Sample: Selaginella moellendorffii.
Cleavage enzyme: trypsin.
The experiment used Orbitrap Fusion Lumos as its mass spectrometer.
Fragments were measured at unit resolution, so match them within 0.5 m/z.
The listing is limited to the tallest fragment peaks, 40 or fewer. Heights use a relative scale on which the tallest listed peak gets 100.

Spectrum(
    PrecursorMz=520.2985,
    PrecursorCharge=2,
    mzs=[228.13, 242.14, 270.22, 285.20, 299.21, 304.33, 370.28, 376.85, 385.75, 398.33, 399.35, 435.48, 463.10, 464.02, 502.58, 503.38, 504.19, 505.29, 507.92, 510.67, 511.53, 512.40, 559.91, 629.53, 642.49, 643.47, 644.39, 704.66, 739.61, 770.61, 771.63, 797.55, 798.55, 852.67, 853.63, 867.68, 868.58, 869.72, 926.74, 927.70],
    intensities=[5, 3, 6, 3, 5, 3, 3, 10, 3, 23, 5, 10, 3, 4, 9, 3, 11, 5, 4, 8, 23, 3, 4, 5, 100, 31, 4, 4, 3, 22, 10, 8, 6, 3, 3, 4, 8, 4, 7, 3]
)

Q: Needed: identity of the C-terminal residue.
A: Arginine, written R.

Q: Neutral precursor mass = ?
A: Using (m/z − 1.00728) × 2, the mass is 1038.582 Da.

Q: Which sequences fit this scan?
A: IGVQPQIER
Probability: 99%

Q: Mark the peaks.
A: 304.33: y2, 642.49: y5, 770.61: y6, 435.48: y7 2+, 926.74: y8, 464.02: y8 2+, 270.22: b3, 398.33: b4, 376.85: y6-H2O 2+, 852.67: y7-NH3, 511.53: prec-H2O 2+, 643.47: y5 isotope, 771.63: y6 isotope, 927.70: y8 isotope

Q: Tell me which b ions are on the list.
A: b3 and b4.